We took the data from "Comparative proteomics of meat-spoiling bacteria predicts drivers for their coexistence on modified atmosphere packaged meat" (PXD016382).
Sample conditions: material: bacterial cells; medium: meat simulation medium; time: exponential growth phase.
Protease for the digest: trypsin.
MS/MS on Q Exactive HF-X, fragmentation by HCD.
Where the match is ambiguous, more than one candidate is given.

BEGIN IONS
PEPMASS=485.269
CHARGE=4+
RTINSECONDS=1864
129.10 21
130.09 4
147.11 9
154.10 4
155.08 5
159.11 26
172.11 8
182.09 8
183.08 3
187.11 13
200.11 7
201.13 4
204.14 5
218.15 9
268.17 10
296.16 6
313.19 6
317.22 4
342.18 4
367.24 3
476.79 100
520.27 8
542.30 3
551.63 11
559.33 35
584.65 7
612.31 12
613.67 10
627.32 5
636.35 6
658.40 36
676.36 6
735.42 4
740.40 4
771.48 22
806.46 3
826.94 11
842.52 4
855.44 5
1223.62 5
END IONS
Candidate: VSVSTIKPSPSPDRGPEGK
Confidence: high
Modifications: none
Elemental formula: C83H140N24O29
Calculated mass: 1937.0218 Da
Residues whose order the peaks leave open: S4-I6, P8-S9, P10-S11, P12-E17
Labelled peaks:
ion	m/z
a2	159.11
y1-H2O	129.10
b2	187.11
y12(2+)	612.31
y16(3+)	551.63
y16(2+)	826.94
y18(3+)	613.67
b3-H2O	268.17
y1	147.11
y10(2+)	520.27
y17(3+)	584.65
y13(2+)	676.36
y2	204.14
y8	855.44
y12	1223.62
y1-NH3	130.09
Apparently also in the isolation window: QAIVNQVAK, 2+, precursor 485.79. Ions: b2 200.11, y2 218.15, b3 313.19, y3 317.22, y5 559.33, y6 658.40, y7 771.48, y8 842.52